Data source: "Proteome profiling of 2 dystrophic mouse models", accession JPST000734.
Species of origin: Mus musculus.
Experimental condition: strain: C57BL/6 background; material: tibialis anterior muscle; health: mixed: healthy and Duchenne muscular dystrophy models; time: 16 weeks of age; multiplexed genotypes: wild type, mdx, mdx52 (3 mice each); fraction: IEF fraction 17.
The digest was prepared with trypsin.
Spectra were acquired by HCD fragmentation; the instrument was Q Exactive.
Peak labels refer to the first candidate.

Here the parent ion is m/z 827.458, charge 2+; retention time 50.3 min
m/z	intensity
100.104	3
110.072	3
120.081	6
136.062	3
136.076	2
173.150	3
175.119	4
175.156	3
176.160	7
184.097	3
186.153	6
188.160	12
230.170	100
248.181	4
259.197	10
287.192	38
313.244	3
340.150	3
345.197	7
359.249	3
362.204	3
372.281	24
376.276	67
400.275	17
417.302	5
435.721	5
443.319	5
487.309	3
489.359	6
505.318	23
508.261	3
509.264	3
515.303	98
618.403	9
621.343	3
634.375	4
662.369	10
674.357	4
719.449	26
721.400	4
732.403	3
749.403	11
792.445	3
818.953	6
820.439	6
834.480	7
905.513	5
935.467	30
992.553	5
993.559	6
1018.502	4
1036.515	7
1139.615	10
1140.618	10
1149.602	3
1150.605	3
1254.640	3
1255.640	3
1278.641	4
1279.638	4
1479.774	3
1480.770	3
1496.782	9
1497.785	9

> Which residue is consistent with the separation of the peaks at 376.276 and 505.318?
The observed gap, 129.042, agrees with the residue mass of glutamate (E), 129.043.

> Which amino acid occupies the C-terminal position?
K = lysine.

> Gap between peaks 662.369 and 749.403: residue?
The two peaks differ by 87.034; this matches serine (S), residue mass 87.032.

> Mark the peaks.
376.276 y1 | 505.318 y2 | 618.403 y3 | 719.449 y4 | 834.480 y5 | 905.513 y6 | 992.553 y7 | 1139.615 y8 | 1254.640 y9 | 287.192 b1 | 400.275 b2 | 515.303 b3 | 662.369 b4 | 749.403 b5 | 820.439 b6 | 935.467 b7 | 1036.515 b8 | 1149.602 b9 | 1278.641 b10 | 359.249 y1-NH3 | 1018.502 b8-H2O | 259.197 a1 | 372.281 a2 | 487.309 a3 | 634.375 a4 | 792.445 a6 | 818.953 precursor-NH3^2 | 120.081 immonium F | 230.170 whole tag | 993.559 y7 isotope | 1140.618 y8 isotope | 1150.605 b9 isotope | 1255.640 y9 isotope | 1279.638 b10 isotope

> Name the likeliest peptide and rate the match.
(tmt)-GIDFSADTIEK(tmt)
Conf.: 0.99